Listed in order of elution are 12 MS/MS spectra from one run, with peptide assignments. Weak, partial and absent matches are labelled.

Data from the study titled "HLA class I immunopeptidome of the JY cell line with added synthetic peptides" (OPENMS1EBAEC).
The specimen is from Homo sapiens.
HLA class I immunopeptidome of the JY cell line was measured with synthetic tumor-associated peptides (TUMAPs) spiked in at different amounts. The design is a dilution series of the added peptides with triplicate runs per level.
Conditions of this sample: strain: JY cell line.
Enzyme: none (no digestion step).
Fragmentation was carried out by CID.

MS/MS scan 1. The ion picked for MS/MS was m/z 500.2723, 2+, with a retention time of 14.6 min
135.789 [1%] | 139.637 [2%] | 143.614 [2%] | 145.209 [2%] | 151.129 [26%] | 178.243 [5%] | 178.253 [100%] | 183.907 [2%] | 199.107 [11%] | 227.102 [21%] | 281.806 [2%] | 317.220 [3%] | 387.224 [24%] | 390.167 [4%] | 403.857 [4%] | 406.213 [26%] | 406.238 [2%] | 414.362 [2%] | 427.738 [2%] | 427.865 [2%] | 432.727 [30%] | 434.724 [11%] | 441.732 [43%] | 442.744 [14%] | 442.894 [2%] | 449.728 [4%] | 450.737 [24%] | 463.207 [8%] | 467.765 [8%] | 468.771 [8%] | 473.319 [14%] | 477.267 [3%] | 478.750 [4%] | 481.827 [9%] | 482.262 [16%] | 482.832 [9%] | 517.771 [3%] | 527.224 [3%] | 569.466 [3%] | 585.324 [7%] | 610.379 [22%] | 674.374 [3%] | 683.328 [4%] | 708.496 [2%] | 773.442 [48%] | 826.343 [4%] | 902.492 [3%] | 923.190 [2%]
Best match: PEYHRKAV (0.98)
Matched intensity: 50%; Bonds covered: 7 of 7
Annotated peaks: {"a2": 199.107, "b2": 227.102, "y3": 317.220, "y6++": 387.224, "b3": 390.167, "b6++": 406.213, "b7-H2O++": 432.727, "b7++": 441.732, "y7-H2O++": 442.744, "y4": 473.319, "b4": 527.224, "internal YHRK": 585.324, "y5": 610.379, "b5": 683.328, "y6": 773.442, "y7": 902.492}

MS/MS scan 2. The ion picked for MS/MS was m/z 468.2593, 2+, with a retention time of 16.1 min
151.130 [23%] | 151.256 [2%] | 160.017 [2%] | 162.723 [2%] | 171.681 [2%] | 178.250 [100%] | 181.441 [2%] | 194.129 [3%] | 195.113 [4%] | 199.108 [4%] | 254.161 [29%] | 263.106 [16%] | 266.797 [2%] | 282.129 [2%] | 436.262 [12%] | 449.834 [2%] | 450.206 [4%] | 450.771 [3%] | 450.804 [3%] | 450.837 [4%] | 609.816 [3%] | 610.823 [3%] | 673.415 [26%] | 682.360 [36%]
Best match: no confident match

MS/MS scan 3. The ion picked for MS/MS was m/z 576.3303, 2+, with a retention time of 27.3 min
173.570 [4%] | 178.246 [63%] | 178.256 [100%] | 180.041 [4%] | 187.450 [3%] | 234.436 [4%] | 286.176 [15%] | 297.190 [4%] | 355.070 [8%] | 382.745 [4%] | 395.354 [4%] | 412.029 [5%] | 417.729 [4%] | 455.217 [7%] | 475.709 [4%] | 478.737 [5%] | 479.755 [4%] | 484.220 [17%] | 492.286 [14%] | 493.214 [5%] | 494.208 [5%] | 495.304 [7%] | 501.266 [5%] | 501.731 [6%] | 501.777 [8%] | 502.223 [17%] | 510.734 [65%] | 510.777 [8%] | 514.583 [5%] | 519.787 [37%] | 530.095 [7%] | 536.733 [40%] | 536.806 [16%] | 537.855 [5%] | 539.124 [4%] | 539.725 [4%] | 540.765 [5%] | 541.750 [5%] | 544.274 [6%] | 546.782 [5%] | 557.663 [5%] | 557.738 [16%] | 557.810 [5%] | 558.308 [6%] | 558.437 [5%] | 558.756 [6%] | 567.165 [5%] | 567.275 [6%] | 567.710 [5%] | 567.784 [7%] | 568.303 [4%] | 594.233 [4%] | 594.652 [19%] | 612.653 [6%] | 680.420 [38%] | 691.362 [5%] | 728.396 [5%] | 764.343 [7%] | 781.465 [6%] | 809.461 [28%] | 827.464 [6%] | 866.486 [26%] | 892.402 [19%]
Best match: APRVAGKEGPGL (0.99)
Matched intensity: 21%; Bonds covered: 8 of 11
Annotated peaks: {"y3": 286.176, "y10++": 492.286, "b5": 495.304, "b11-H2O++": 501.777, "b11++": 510.777, "b7": 680.420, "y8": 728.396, "a8": 781.465, "b8": 809.461, "y9": 827.464, "b9": 866.486}

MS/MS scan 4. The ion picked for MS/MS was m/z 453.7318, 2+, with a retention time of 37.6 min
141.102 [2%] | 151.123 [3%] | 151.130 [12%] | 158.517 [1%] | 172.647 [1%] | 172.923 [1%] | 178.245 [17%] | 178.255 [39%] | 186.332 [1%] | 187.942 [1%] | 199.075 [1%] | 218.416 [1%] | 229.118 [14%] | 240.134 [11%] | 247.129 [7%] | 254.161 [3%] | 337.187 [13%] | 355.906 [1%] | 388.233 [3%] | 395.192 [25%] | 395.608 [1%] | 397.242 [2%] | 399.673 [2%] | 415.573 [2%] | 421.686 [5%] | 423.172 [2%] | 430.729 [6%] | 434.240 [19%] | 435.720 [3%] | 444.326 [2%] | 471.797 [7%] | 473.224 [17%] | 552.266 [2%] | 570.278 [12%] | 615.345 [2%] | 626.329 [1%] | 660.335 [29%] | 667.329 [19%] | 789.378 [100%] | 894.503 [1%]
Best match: APAPPPEEV (0.99)
Matched intensity: 63%; Bonds covered: 5 of 8
Annotated peaks: {"a2": 141.102, "y2-H2O": 229.118, "b3": 240.134, "y2": 247.129, "b4": 337.187, "b5": 434.240, "y4": 473.224, "y5-H2O": 552.266, "y5": 570.278, "b7": 660.335, "y6": 667.329, "b8": 789.378}

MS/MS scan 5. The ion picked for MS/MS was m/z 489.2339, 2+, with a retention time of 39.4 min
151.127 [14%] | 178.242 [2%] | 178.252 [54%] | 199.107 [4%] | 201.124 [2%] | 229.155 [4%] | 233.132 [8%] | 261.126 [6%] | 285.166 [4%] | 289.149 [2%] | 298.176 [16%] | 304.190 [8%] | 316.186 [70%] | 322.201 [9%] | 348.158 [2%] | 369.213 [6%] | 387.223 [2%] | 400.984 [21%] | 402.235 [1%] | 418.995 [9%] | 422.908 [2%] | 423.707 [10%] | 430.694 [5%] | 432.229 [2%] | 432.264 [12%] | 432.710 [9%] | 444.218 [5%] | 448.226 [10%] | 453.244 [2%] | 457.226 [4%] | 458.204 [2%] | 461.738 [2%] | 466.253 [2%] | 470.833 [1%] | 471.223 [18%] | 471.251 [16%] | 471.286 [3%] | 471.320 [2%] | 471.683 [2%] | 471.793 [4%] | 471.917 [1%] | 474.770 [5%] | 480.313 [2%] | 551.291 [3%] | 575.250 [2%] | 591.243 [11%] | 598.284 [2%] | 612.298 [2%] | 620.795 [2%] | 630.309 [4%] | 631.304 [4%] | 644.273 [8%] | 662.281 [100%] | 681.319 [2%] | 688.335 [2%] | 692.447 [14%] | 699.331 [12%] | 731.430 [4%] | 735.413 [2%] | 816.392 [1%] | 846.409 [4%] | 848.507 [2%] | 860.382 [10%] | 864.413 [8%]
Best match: M(ox)LSQDAPTV (0.99)
Matched intensity: 47%; Bonds covered: 5 of 8
Annotated peaks: {"internal PT": 199.107, "y2-H2O": 201.124, "a2": 233.132, "b2": 261.126, "y3-H2O": 298.176, "y3": 316.186, "b3": 348.158, "y4-H2O": 369.213, "y4": 387.223, "b4-H2O": 458.204, "b5": 591.243, "b6-CH4SO": 598.284, "y6-H2O": 612.298, "y6": 630.309, "b6-H2O": 644.273, "b6": 662.281, "y7-H2O": 699.331, "b8": 860.382}

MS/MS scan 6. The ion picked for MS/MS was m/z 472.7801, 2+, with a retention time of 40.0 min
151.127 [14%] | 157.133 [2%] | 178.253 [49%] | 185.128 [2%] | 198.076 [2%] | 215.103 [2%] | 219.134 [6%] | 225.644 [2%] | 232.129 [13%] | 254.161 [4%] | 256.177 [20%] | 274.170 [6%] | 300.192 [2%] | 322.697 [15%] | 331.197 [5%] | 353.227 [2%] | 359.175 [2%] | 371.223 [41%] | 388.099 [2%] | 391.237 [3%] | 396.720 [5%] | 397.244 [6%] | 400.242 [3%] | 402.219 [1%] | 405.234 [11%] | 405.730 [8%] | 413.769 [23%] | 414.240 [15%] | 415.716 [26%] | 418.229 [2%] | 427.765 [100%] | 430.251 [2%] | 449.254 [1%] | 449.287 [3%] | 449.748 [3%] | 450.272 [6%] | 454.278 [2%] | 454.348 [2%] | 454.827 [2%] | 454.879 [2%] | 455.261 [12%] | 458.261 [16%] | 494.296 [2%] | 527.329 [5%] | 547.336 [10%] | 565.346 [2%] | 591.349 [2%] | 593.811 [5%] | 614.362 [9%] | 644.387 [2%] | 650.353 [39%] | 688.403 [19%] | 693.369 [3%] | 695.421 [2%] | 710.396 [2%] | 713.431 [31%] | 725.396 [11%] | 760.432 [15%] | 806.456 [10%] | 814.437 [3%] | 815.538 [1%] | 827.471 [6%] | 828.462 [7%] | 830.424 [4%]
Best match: ALSRVSVNV (0.90)
Matched intensity: 20%; Bonds covered: 5 of 8
Annotated peaks: {"a2": 157.133, "b2": 185.128, "y2-NH3": 215.103, "y2": 232.129, "y3": 331.197, "b8-H2O++": 405.234, "b8-NH3++": 405.730, "b8++": 414.240, "y4": 418.229, "b5": 527.329, "b6": 614.362, "b7-H2O": 695.421, "b7": 713.431, "y7": 760.432, "b8": 827.471}
Probably mixed in: RVPPPPPIA (2+, m/z 472.29): b2 256.177, y3 300.192, b3 353.227, y4 397.244, y5 494.296, b5 547.336, y6 591.349, b6 644.387, y7 688.403

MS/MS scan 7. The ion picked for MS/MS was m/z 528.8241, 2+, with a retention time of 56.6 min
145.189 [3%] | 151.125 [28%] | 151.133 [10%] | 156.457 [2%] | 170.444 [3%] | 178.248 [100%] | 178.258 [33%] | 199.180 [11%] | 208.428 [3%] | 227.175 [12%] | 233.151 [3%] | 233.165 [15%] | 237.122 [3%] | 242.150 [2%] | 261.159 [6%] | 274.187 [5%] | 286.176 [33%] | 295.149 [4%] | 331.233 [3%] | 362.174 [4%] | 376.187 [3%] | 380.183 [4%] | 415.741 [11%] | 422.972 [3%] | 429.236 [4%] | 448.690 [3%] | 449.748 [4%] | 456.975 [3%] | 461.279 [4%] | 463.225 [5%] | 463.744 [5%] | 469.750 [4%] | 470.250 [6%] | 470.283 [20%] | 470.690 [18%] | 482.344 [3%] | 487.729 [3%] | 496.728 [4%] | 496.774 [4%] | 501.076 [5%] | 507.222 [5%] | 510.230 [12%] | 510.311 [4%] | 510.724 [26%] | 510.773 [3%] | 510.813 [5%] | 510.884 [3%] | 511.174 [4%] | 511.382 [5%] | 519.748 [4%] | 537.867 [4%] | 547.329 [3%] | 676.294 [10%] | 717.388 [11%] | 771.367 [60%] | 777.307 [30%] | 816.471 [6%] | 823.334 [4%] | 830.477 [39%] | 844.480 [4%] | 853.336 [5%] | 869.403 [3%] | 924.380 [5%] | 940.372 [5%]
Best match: no confident match
Seems to contain ions of: FLDGNEM(ox)TL (2+, m/z 528.24): y2 233.151, b2 261.159, b3 376.187, y3 380.183, b6 676.294, b7 823.334, b8 924.380

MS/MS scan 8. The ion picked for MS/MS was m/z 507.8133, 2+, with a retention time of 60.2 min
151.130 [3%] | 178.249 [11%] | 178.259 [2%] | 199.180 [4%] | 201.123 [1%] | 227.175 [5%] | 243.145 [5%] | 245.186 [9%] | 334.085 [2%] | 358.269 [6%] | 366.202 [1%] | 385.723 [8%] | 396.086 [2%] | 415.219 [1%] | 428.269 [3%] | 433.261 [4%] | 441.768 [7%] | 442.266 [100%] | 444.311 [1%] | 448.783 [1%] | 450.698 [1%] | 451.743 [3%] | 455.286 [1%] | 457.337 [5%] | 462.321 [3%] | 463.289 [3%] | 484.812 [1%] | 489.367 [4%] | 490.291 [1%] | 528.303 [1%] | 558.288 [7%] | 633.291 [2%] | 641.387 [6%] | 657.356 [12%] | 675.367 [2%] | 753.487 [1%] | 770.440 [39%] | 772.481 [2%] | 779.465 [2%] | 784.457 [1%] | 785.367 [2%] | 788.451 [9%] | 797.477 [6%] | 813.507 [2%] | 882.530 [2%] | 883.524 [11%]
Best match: NKTDVVLIL (0.90)
Matched intensity: 70%; Bonds covered: 5 of 8
Annotated peaks: {"y2-H2O": 227.175, "b2": 243.145, "y2": 245.186, "y3": 358.269, "b7++": 385.723, "internal TDVV": 415.219, "b8-H2O++": 433.261, "b8++": 442.266, "y4": 457.337, "b5": 558.288, "b6": 657.356, "b7": 770.440, "y7": 772.481, "b8": 883.524}

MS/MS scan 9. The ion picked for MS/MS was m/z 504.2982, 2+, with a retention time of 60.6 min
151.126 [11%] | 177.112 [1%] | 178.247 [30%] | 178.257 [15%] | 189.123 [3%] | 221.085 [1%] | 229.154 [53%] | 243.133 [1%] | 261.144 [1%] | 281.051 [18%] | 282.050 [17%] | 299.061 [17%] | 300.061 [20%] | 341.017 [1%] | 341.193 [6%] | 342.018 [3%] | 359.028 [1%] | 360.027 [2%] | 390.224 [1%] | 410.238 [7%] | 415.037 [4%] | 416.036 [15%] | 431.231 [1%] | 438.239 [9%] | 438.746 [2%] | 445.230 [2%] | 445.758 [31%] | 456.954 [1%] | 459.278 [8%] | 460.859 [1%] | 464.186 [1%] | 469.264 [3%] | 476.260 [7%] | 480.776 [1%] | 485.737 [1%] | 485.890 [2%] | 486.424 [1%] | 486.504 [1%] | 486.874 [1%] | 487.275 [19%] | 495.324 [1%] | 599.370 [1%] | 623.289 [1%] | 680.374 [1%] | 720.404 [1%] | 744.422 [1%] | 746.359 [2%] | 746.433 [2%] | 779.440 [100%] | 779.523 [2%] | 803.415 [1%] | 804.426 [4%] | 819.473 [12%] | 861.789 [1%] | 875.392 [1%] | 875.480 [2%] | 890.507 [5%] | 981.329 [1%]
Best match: (pyro)-QLNVKNVPL (0.25)
Annotated peaks: {"y2": 229.154, "b7++": 390.224, "a4": 410.238, "b4": 438.239, "b8++": 438.746, "b6": 680.374, "b7": 779.440}

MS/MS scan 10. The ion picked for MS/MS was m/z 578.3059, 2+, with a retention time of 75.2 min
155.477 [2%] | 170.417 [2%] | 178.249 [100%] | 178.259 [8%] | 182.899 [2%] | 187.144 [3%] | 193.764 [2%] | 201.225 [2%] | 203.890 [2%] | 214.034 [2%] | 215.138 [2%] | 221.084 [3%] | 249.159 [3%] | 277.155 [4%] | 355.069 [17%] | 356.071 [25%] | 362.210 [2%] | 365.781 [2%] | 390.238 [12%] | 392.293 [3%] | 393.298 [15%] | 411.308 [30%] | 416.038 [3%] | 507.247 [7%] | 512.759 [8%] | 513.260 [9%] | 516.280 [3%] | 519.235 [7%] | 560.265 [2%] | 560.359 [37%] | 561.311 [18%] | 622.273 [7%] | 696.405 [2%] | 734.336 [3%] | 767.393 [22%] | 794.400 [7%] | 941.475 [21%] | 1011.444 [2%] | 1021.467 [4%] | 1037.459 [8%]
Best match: none found

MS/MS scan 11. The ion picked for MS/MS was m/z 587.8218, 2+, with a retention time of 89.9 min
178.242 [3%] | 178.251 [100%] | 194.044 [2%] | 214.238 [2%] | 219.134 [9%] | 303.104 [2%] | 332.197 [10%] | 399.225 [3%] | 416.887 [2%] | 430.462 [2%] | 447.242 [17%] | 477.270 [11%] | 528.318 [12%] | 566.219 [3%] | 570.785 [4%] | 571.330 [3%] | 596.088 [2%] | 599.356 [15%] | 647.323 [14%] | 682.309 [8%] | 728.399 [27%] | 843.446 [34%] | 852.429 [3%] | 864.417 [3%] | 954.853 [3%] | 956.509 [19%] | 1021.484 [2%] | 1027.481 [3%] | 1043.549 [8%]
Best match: ALFPVAEDISL (0.99)
Matched intensity: 50%; Bonds covered: 6 of 10
Annotated peaks: {"y2": 219.134, "b3": 332.197, "y4": 447.242, "b5": 528.318, "b6": 599.356, "y6": 647.323, "b7": 728.399, "y8": 843.446, "b9": 956.509, "b10": 1043.549}

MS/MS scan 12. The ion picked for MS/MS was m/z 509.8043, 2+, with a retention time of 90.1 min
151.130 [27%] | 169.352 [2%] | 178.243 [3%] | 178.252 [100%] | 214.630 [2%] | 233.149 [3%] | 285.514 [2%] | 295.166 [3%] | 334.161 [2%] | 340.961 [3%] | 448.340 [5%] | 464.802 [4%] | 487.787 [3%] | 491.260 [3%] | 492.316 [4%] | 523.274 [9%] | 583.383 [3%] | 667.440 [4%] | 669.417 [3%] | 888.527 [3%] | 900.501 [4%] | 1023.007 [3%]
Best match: unknown